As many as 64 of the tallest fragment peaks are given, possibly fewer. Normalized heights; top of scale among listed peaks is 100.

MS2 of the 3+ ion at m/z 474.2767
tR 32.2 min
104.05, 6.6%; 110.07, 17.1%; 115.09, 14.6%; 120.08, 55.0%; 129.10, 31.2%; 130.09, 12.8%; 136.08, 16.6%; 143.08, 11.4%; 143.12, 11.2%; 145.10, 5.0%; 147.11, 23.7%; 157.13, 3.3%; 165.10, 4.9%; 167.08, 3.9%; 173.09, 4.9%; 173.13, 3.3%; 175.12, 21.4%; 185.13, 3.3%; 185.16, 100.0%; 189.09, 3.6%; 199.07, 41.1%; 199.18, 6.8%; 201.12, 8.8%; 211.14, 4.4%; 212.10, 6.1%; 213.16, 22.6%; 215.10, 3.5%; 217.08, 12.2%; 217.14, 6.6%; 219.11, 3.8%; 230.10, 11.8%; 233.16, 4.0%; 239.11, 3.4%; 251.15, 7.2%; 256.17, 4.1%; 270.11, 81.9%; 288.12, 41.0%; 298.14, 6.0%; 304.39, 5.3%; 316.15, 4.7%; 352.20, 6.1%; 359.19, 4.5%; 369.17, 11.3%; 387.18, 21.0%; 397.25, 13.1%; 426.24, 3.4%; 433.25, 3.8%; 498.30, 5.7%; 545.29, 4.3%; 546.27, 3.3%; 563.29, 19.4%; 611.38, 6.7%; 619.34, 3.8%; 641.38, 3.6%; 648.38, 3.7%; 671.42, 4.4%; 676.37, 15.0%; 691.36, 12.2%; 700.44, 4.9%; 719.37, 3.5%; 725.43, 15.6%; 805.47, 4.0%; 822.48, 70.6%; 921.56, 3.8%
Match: IVDTAVPNLTHIK
Estimated probability: 99%
Next best: none
Formula: C64H109N17O19
Calculated mass: 1419.8086 Da
Mass error: -0.2 ppm
Explained intensity: 59%
Protein: Uncharacterized protein (PCOR1329_LOCUS24350, A0ABN9RX85)
Neutral mass: 1419.808 Da
Residues the ladder does not order: I1-V2, D3-A5, H11-I12
Peak annotations:
104.05, 6.6% <n/a>; 110.07, 17.1% <immonium H>; 115.09, 14.6% <n/a>; 120.08, 55.0% <n/a>; 129.10, 31.2% <y1-H2O>; 130.09, 12.8% <y1-NH3>; 136.08, 16.6% <n/a>; 143.08, 11.4% <n/a>; 143.12, 11.2% <n/a>; 145.10, 5.0% <n/a>; 147.11, 23.7% <y1>; 157.13, 3.3% <n/a>; 165.10, 4.9% <n/a>; 167.08, 3.9% <n/a>; 173.09, 4.9% <n/a>; 173.13, 3.3% <n/a>; 175.12, 21.4% <n/a>; 185.13, 3.3% <n/a>; 185.16, 100.0% <a2>; 189.09, 3.6% <n/a>; 199.07, 41.1% <n/a>; 199.18, 6.8% <n/a>; 201.12, 8.8% <n/a>; 211.14, 4.4% <n/a>; 212.10, 6.1% <n/a>; 213.16, 22.6% <b2>; 215.10, 3.5% <n/a>; 217.08, 12.2% <n/a>; 217.14, 6.6% <n/a>; 219.11, 3.8% <n/a>; 230.10, 11.8% <n/a>; 233.16, 4.0% <n/a>; 239.11, 3.4% <n/a>; 251.15, 7.2% <n/a>; 256.17, 4.1% <n/a>; 270.11, 81.9% <internal DTA-H2O>; 288.12, 41.0% <internal DTA>; 298.14, 6.0% <internal VDT-H2O>; 304.39, 5.3% <n/a>; 316.15, 4.7% <internal VDT>; 352.20, 6.1% <internal LTH>; 359.19, 4.5% <n/a>; 369.17, 11.3% <n/a>; 387.18, 21.0% <internal VDTA>; 397.25, 13.1% <y3>; 426.24, 3.4% <internal PNLT>; 433.25, 3.8% <n/a>; 498.30, 5.7% <y4>; 545.29, 4.3% <n/a>; 546.27, 3.3% <n/a>; 563.29, 19.4% <internal PNLTH>; 611.38, 6.7% <y5>; 619.34, 3.8% <n/a>; 641.38, 3.6% <n/a>; 648.38, 3.7% <n/a>; 671.42, 4.4% <n/a>; 676.37, 15.0% <internal PNLTHI>; 691.36, 12.2% <n/a>; 700.44, 4.9% <n/a>; 719.37, 3.5% <n/a>; 725.43, 15.6% <y6>; 805.47, 4.0% <n/a>; 822.48, 70.6% <y7>; 921.56, 3.8% <y8>

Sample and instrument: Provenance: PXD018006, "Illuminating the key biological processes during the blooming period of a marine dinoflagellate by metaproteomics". Taxon: Prorocentrum donghaiense. Sample details: material: cells (field phytoplankton); setting: coastal sea, dinoflagellate bloom area; extract: tryptic peptides, high-pH reversed-phase fraction. The proteins had been digested by trypsin. The spectra come from Q Exactive HF, and fragmentation was by HCD.